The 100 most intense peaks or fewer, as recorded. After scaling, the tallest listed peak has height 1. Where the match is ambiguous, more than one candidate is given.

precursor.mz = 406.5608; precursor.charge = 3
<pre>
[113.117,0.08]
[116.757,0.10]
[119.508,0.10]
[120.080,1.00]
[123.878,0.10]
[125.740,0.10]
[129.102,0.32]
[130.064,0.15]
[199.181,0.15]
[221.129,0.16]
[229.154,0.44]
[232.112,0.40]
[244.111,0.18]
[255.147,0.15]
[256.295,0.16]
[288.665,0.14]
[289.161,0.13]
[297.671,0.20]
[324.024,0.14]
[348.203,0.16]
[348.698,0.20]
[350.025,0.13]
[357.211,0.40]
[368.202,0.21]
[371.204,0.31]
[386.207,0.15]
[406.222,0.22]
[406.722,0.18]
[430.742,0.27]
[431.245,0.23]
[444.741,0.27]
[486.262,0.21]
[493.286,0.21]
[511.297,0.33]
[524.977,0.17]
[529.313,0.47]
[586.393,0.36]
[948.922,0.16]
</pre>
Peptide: KGVAHTFFTPL
Confidence: 0.99
Modifications: none; Chemical formula: C59H88N14O14; Calculated monoisotopic mass: 1216.6604 Da; Precursor mass error: +0.1 ppm; Bonds covered: 5 of 10; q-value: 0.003; Measured neutral mass: 1216.661 Da; Peptide ends: one end was not made by the enzyme
Assignments: 120.080 is Imm-F, 229.154 is y2, 288.665 is b6-H2O++, 297.671 is b6++, 371.204 is b7++, 444.741 is b8++, 486.262 is b9-H2O++, 493.286 is b5

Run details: The sample under study is from Arabidopsis thaliana. Experimental condition: material: leaf; extract: anti-GFP immunoprecipitate, on-bead tryptic digest. Digest: trypsin. Note that the instrument was LTQ Orbitrap.